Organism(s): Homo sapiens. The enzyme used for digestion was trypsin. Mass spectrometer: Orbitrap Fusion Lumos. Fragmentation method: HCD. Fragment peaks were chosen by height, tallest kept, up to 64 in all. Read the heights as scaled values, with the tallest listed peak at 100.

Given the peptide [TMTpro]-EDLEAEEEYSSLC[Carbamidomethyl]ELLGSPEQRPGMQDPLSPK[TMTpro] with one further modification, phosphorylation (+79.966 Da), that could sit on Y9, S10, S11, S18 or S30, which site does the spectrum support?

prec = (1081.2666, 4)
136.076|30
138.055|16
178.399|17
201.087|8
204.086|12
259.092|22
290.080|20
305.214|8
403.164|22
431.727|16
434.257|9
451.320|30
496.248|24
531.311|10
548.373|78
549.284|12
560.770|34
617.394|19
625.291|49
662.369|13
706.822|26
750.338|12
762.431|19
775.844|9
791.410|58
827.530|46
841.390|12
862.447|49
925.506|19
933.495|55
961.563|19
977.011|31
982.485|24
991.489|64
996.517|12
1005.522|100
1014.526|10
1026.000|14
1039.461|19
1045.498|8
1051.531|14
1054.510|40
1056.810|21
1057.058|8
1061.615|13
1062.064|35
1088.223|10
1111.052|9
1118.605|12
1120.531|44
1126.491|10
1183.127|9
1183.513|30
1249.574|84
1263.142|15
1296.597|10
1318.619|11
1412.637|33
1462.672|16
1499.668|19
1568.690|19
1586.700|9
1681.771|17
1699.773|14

The location is S30: [TMTpro]-EDLEAEEEYSSLC[Carbamidomethyl]ELLGSPEQRPGMQDPLS[Phospho]PK[TMTpro]. Ion evidence (y5 at 925.506 and y14++ at 982.485) fits S30, not S18. Ion evidence (y5 at 925.506, y14++ at 982.485 and y16++ at 1054.510) fits S30, not S11. A fit to y5 at 925.506, y14++ at 982.485 and y16++ at 1054.510 is obtained with S30 and not with S10.

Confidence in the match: firm, 99%
Assignments:
  136.076 imm. Y
  201.087 int(EA)
  259.092 int(EE)
  290.080 int(C[Carbamidomethyl]E)
  305.214 tag ion
  403.164 int(LC[Carbamidomethyl]E)
  434.257 b1
  451.320 y1
  548.373 y2
  549.284 b2
  617.394 y3-H3PO4
  662.369 b3
  791.410 b4
  827.530 y5-H3PO4
  862.447 b5
  925.506 y5
  933.495 y14-H3PO4++
  977.011 y15-H3PO4++
  982.485 y14++
  991.489 b6
  1005.522 y16-H3PO4++
  1026.000 y15++
  1045.498 y16-H2O++
  1054.510 y16++
  1062.064 y17-H3PO4++
  1111.052 y17++
  1118.605 y18-H3PO4++
  1120.531 b7
  1183.127 y19-H3PO4++
  1249.574 b8
  1263.142 y20-H3PO4++
  1412.637 b9
  1499.668 b10
  1568.690 b11-H2O
  1586.700 b11
  1681.771 b12-H2O
  1699.773 b12